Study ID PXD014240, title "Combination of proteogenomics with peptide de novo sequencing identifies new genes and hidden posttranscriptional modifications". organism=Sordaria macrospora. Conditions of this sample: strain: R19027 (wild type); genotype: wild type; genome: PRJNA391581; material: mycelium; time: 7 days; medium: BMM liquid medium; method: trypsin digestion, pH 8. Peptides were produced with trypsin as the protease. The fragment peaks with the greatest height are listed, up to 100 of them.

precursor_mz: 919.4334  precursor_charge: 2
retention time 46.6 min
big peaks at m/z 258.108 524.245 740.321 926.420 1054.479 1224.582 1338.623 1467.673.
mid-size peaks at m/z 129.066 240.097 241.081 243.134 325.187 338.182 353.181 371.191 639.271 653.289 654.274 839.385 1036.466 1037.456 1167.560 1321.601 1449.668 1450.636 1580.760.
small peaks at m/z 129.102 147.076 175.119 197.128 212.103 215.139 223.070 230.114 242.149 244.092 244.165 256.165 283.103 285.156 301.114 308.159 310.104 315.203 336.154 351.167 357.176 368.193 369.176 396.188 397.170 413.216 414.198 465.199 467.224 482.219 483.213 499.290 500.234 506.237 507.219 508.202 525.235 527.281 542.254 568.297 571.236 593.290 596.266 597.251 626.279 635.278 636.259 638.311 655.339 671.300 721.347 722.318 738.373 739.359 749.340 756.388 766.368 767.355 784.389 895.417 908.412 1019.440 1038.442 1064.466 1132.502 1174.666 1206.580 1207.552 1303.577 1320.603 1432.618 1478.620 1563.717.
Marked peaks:
mz,ion
175.119,y(1) +R
338.182,y(2) +Y
467.224,y(3) +E
524.245,y(4) +G
639.271,y(5) +D
740.321,y(6) +T
839.385,y(7) +V
926.420,y(8) +S
1054.479,y(9) +Q
1167.560,y(10) +L
1224.582,y(11) +G
1338.623,y(12) +N
1467.673,y(13) +E
1580.760,y(14) +I
258.108,b(2) +EQ
371.191,b(3) +I
500.234,b(4) +E
671.300,b(6) +NG
784.389,b(7) +L
506.237,y(4)-H2O
507.219,y(4)-NH3
908.412,y(8)-H2O
1036.466,y(9)-H2O
1037.456,y(9)-NH3
1206.580,y(11)-H2O
1207.552,y(11)-NH3
1321.601,y(12)-NH3
1449.668,y(13)-H2O
1450.636,y(13)-NH3
1563.717,y(14)-NH3
240.097,b(2)-H2O
241.081,b(2)-NH3
353.181,b(3)-H2O
482.219,b(4)-H2O
483.213,b(4)-NH3
596.266,b(5)-H2O
597.251,b(5)-NH3
653.289,b(6)-H2O
654.274,b(6)-NH3
766.368,b(7)-H2O
767.355,b(7)-NH3
895.417,b(8)-NH3
230.114,a(2)
756.388,a(7)
215.139,int IE-CO
242.149,int QI
243.134,int IE
244.092,int EN
283.103,int ENG-H2O
285.156,int NGL
301.114,int ENG
357.176,int IEN
413.216,int NGLQ
414.198,int IENG
Ranked matches: {"EQIENGLQSVTDGEYR": "99%"}
Modified residues: none
Precursor mass error: +1.8 ppm
Bonds covered: 14 of 15
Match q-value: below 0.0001
Protein: Cobalamin-independent methionine synthase MetE C-terminal/archaeal domain-containing protein (SMACR_06023, A0A8S8ZCZ2)